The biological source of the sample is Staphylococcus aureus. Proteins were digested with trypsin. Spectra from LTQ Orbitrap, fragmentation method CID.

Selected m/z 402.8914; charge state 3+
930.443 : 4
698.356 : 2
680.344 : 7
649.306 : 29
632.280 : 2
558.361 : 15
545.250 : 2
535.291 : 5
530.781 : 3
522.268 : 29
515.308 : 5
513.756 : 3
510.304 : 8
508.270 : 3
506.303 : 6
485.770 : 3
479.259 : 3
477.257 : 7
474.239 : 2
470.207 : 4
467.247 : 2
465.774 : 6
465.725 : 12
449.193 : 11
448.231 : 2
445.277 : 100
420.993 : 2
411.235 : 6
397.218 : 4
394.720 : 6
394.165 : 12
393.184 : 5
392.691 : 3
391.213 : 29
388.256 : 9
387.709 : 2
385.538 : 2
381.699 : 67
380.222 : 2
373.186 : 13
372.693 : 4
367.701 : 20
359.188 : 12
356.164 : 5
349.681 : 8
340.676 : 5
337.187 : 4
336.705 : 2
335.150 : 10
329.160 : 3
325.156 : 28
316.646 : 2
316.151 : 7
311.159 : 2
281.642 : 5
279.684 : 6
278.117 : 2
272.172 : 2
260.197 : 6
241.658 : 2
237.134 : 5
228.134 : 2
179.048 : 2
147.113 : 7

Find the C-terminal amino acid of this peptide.
K, lysine.

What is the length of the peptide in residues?
It has 11 residues.

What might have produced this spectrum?
#1 VHPNSNIGQIK, probability 0.99

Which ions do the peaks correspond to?
- y1 +K, 147.11
- y2 +I, 260.20
- y3 +Q, 388.26
- y4 +G, 445.28
- y5 +I, 558.36
- y5^2, 279.68
- y6^2 +N, 336.71
- y7^2 +S, 380.22
- y9^2 +PN, 485.77
- b2 +VH, 237.13
- b4 +PN, 448.23
- b6 +SN, 649.31
- b6^2, 325.16
- b7^2 +I, 381.70
- b9^2 +GQ, 474.24
- b10^2 +I, 530.78
- y9-17^2, 477.26
- b6-17, 632.28
- b6-18^2, 316.15
- b6-17^2, 316.65
- b7-18^2, 372.69
- b7-17^2, 373.19
- b9-17, 930.44
- b9-17^2, 465.73
- b10-17^2, 522.27
- prec-17^3, 397.22
- internal NI, 228.13

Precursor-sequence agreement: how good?
+0.6 ppm, based on a calculated m/z of 402.8912.

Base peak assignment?
m/z 445.277 is due to y4, that is, the last 4 residues (GQIK), charge 1+.

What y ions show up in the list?
y1, y2, y3, y4, y5, y6, y7 and y9.

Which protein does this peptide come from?
Ribonucleoside-diphosphate reductase (rir1, Q9Z5C8), residues 385 to 395; number of other genes with the same peptide: 4.